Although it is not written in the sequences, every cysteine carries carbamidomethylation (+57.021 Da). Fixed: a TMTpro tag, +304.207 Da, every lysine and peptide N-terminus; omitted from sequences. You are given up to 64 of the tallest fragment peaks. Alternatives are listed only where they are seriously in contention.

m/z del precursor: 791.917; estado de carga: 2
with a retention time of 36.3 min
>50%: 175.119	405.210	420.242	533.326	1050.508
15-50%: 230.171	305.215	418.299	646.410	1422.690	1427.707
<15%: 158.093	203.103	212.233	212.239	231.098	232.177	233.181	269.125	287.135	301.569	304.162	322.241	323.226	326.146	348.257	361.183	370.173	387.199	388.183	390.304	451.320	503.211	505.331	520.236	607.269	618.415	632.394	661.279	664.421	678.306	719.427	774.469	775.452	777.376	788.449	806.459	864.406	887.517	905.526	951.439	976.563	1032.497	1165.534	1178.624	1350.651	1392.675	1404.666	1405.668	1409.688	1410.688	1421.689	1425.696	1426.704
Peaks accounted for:
mz,ion
175.119,y1 +R
304.162,y2 +E
405.210,y3 +T
520.236,y4 +D
607.269,y5 +S
678.306,y6 +A
777.376,y7 +V
864.406,y8 +S
951.439,y9 +S
1050.508,y10 +V
1165.534,y11 +D
418.299,b1 +L
533.326,b2 +D
632.394,b3 +V
719.427,b4 +S
806.459,b5 +S
905.526,b6 +V
976.563,b7 +A
1178.624,b9 +SD
158.093,y1-NH3
287.135,y2-NH3
387.199,y3-H2O
388.183,y3-NH3
503.211,y4-NH3
661.279,y6-NH3
1032.497,y10-H2O
788.449,b5-H2O
887.517,b6-H2O
390.304,a1
505.331,a2
203.103,int. TE-CO
231.098,int. TE
305.215,tag ion
ID: LDVSSVASDTER
How sure: 0.99
Could also be: none
Bond coverage: 11 of 11
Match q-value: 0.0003
Protein: Lipopolysaccharide-responsive and beige-like anchor protein (Lrba, A0A0G2JYR4)
Location: 1265-1276
Neutral mass: 1581.819 Da

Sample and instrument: The sample was obtained from Rattus norvegicus. Enzyme used for proteolysis: trypsin. Spectra were recorded on Orbitrap Fusion using HCD fragmentation.